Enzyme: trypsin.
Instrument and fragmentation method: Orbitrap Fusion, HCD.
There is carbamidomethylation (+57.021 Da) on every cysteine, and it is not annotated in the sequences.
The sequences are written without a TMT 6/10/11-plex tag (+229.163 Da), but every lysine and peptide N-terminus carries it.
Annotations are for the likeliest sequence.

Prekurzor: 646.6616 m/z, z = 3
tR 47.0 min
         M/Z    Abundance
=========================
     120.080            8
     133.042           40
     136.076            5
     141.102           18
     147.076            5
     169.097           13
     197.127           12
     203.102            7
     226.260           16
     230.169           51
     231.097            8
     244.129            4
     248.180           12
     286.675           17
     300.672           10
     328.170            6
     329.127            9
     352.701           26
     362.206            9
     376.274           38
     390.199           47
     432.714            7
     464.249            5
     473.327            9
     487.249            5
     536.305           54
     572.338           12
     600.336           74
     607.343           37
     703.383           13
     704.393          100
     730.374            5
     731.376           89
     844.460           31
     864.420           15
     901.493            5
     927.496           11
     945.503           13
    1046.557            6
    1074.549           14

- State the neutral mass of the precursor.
  1936.963 Da, obtained as 3 × (m/z − 1.00728).

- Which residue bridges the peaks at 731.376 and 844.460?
  The spacing of 113.084 matches leucine or isoleucine (L/I), whose residue mass is 113.084.

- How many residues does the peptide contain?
  A total of 12 residues.

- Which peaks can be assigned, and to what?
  {"376.27": "y1", "536.31": "y2", "607.34": "y3", "704.39": "y4", "352.70": "y4^2", "864.42": "y5", "432.71": "y5^2", "390.20": "b1", "487.25": "b2", "600.34": "b3", "731.38": "b4", "844.46": "b5", "945.50": "b6", "1074.55": "b7", "927.50": "b6-H2O", "362.21": "a1", "572.34": "a3", "703.38": "a4", "1046.56": "a7", "141.10": "internal-PA-CO", "169.10": "internal-PA", "203.10": "internal-TE-CO", "231.10": "internal-TE", "329.13": "internal-CPA", "133.04": "imm C(cam)", "230.17": "whole tag"}

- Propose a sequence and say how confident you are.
  CPLMLTECPACK (99%)